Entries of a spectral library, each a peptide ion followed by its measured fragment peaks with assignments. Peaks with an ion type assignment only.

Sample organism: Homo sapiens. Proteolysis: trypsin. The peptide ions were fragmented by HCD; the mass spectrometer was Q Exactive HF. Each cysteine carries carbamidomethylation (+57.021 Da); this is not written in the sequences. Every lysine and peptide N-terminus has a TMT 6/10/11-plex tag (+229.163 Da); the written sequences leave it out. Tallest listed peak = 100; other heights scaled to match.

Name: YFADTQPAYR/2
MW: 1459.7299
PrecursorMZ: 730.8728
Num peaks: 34
112.087 5 immonium R-NH3
120.081 9 immonium F
136.076 29 immonium Y
141.102 8 PA-CO internal
158.092 15 y1-NH3+
169.097 18 PA internal
175.119 40 y1+
199.071 4 DT-H2O internal
217.082 3 DT internal
230.114 8 TQ internal
230.170 100 cleaved tag
321.156 16 y2-NH3+
332.160 8 PAY internal
334.139 4 FAD internal
338.182 4 y2+
365.238 17 a1+
392.192 4 y3-NH3+
393.233 27 b1+
489.245 28 y4-NH3+
506.272 20 y4+
512.307 8 a2+
540.302 18 b2+
611.339 17 b3+
634.331 5 y5+
726.366 55 b4+
735.378 58 y6+
809.402 7 b5-H2O+
827.413 14 b5+
850.405 5 y7+
921.442 8 y8+
927.476 5 a6+
937.461 4 b6-H2O+
955.472 22 b6+
1068.510 13 y9+
Conf.: almost certain, 99%

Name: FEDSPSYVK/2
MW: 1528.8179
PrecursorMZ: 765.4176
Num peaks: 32
120.081 5 immonium F
136.076 11 immonium Y
157.097 3 SP-CO internal
167.082 3 SP-H2O internal
185.092 3 SP internal
230.170 100 cleaved tag
330.145 3 PSY-H2O internal
348.155 5 PSY internal
349.244 16 a1+
376.276 39 y1+
377.239 18 b1+
475.345 17 y2+
478.286 10 a2+
506.282 16 b2+
621.309 78 b3+
638.408 11 y3+
680.345 6 a4+
708.340 20 b4+
725.441 6 y4+
805.392 3 b5+
822.492 22 y5+
864.431 7 a6+
874.416 3 b6-H2O+
892.426 12 b6+
909.525 20 y6+
1024.552 3 y7+
1027.495 11 a7+
1037.480 3 b7-H2O+
1055.489 11 b7+
1126.564 3 a8+
1153.596 3 y8+
1154.553 6 b8+
Conf.: almost certain, 99%